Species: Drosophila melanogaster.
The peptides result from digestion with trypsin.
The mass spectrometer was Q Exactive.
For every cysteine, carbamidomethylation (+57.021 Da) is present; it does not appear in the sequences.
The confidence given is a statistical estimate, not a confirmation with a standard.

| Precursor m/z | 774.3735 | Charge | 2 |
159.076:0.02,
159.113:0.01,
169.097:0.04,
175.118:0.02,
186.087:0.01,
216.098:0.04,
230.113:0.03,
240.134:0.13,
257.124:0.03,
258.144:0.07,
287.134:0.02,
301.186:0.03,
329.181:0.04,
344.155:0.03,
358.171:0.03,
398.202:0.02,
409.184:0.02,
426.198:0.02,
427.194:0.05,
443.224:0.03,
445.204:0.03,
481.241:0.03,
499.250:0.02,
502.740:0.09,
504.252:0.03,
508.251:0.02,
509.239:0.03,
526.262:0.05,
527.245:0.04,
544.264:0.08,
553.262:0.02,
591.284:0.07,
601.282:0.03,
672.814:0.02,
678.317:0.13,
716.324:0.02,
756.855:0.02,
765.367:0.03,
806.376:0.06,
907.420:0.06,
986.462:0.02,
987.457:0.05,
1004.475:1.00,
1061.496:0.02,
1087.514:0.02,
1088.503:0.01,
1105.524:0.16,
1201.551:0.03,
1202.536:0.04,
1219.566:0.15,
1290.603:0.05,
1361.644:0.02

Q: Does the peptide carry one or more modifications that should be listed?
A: No, nothing to report.

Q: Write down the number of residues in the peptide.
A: Residues: 15.

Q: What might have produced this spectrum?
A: VSAANTPTQSSSNQR
Reliability: near certain
Alternatives: none close

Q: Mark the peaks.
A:
m/z 159.076: int. SA
m/z 159.113: a(2)
m/z 169.097: b(2)-18
m/z 175.118: y(1)
m/z 186.087: int. AN
m/z 216.098: int. NT
m/z 230.113: int. TQ
m/z 240.134: b(3)-18
m/z 257.124: int. AAN
m/z 258.144: b(3)
m/z 287.134: int. ANT
m/z 301.186: a(4)
m/z 329.181: b(4)
m/z 344.155: int. SAAN
m/z 358.171: int. AANT
m/z 426.198: b(5)-17
m/z 443.224: b(5)
m/z 502.740: y(9)^2
m/z 504.252: y(4)
m/z 526.262: b(6)-18
m/z 527.245: b(6)-17
m/z 553.262: y(10)^2
m/z 591.284: y(5)
m/z 601.282: y(11)-18^2
m/z 672.814: y(13)-17^2
m/z 678.317: y(6)
m/z 716.324: y(14)-17^2
m/z 765.367: parent-18^2
m/z 806.376: y(7)
m/z 907.420: y(8)
m/z 986.462: y(9)-18
m/z 987.457: y(9)-17
m/z 1004.475: y(9)
m/z 1087.514: y(10)-18
m/z 1088.503: y(10)-17
m/z 1105.524: y(10)
m/z 1201.551: y(11)-18
m/z 1202.536: y(11)-17
m/z 1219.566: y(11)
m/z 1290.603: y(12)
m/z 1361.644: y(13)

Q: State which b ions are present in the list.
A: b3, b4 and b5.

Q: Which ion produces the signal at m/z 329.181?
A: You are looking at b(4) at m/z 329.181, which corresponds to the first 4 residues (VSAA), charge 1+.

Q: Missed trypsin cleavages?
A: There are none.

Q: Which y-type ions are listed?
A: y1, y4, y5, y6, y7, y8, y9, y10, y11, y12 and y13.